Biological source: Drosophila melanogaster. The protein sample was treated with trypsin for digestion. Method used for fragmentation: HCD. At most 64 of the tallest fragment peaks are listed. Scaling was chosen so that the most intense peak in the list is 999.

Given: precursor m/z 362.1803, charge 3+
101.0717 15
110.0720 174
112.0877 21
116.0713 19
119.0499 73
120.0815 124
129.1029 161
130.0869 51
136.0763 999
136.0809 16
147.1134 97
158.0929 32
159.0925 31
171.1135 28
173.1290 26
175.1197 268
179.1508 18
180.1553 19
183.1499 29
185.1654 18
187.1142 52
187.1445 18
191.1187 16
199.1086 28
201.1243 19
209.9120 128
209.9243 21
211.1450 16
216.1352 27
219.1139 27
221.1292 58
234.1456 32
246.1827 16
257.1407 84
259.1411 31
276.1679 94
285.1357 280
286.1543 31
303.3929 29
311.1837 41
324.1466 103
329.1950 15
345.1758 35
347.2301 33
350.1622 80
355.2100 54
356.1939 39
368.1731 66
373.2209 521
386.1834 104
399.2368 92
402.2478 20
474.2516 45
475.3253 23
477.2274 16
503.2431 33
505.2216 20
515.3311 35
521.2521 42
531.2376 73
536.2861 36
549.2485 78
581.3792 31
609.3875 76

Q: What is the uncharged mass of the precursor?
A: 1083.519 Da, which is the difference m/z − 1.00728 multiplied by 3.

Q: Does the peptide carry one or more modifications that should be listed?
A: No.

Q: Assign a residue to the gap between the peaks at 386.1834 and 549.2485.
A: The interval measures 163.0651 and matches tyrosine (Y), residue mass 163.0633.

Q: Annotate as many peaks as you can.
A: 175.1197 y_1+, 276.1679 y_2+, 373.2209 y_3+, 187.1142 y_3++, 536.2861 y_4+, 285.1357 b_2+, 386.1834 b_3+, 549.2485 b_4+, 158.0929 y_1-NH3+, 259.1411 y_2-NH3+, 355.2100 y_3-H2O+, 356.1939 y_3-NH3+, 368.1731 b_3-H2O+, 531.2376 b_4-H2O+, 257.1407 a_2+, 521.2521 a_4+, 171.1135 int(PT-CO), 199.1086 int(PT), 110.0720 H immonium, 112.0877 R-NH3 immonium, 120.0815 F immonium, 136.0763 Y immonium

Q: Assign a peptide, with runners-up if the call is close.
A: HFTYYPTR
Est. probability: 99%

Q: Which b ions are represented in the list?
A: b2, b3 and b4.

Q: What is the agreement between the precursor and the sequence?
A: Error +4.9 ppm vs. calculated m/z 362.1785.